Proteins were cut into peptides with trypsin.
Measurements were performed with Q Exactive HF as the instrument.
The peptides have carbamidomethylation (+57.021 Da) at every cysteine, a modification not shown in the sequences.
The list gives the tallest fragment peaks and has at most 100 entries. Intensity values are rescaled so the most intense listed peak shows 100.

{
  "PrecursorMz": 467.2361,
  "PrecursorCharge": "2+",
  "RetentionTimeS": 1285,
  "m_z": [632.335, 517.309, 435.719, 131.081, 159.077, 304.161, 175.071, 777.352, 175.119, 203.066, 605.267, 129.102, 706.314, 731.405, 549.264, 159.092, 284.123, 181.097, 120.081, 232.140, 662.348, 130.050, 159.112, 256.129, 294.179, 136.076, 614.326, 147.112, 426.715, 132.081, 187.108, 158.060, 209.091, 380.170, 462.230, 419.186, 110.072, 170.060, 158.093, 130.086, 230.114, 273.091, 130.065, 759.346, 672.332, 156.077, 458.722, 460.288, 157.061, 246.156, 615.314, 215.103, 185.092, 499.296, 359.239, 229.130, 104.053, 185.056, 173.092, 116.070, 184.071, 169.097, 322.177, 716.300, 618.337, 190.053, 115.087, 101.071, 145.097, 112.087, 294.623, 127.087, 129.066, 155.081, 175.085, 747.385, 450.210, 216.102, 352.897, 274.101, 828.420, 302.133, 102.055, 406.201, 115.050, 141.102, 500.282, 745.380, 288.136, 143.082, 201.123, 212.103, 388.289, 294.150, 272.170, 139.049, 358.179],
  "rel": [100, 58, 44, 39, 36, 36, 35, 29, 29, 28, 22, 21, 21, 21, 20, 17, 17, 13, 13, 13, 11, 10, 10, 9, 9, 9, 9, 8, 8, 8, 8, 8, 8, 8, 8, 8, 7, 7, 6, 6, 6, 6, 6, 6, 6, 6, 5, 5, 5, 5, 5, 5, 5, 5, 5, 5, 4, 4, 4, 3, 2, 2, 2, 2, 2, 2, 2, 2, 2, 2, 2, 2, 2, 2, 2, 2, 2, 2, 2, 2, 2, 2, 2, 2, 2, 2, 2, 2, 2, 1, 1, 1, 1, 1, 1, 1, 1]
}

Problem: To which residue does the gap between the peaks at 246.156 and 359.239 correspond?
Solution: The match is leucine or isoleucine (L/I): gap 113.083, residue mass 113.084.

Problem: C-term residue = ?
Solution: Arginine [R].

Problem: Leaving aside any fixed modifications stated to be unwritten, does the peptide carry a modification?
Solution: Yes (deamidation on N4).

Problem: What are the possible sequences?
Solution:
1. DSVN(deam)GTLAR (99%)

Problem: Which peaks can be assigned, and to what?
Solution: R-17 immonium = 112.087 | y1-17 = 158.093 | a2 = 175.071 | y1 = 175.119 | b2-18 = 185.056 | b2 = 203.066 | y2-17 = 229.130 | y2 = 246.156 | internal-N(deam)GT = 274.101 | b3-18 = 284.123 | b3 = 302.133 | y3 = 359.239 | precursor-17^2 = 458.722 | y4 = 460.288 | y5-18 = 499.296 | y5-17 = 500.282 | y5 = 517.309 | y6-18 = 614.326 | y6-17 = 615.314 | y6 = 632.335 | y7 = 731.405 | b8 = 759.346

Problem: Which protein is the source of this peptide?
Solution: IQ motif and SEC7 domain-containing protein 2 (Iqsec2, Q5DU25), residues 1104 to 1112.